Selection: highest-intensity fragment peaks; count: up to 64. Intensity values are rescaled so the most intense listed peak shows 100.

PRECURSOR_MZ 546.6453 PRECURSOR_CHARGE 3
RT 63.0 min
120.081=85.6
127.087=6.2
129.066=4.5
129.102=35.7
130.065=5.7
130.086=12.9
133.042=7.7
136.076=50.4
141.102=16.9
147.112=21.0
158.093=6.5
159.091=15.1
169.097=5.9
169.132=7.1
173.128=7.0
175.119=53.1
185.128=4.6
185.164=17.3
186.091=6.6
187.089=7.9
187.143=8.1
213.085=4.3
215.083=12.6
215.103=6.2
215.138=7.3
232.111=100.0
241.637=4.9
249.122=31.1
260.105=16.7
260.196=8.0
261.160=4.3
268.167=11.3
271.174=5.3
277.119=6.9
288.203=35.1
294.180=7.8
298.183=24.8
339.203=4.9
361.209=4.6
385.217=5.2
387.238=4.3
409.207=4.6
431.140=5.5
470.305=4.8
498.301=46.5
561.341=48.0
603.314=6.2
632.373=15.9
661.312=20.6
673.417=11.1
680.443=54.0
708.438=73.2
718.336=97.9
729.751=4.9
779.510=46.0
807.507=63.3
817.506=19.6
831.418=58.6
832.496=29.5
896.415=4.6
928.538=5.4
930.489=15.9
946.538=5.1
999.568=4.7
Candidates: {"IRDIPIVIGDEEIR": "99%"}
Calculated mass: 1636.9148 Da; Share of listed intensity explained: 47%; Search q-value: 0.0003; Residues the ladder does not order: I1-D3, D10-E12
Ion assignments:
175.119,y1
288.203,y2
661.312,y5
718.336,y6
831.418,y7
930.489,y8
385.217,b3
498.301,b4
298.183,b5^2
708.438,b6
807.507,b7
158.093,y1-17
271.174,y2-17
127.087,b2-17^2
470.305,a4
680.443,a6
779.510,a7
431.140,internal GDEE

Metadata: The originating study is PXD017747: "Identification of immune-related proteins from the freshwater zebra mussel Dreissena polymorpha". Taxon: Dreissena polymorpha. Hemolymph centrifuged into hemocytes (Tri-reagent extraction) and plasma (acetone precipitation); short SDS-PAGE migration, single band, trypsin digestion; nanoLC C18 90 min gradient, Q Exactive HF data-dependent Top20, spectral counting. The proteins underwent trypsin digestion. The measurements were made on Q Exactive HF.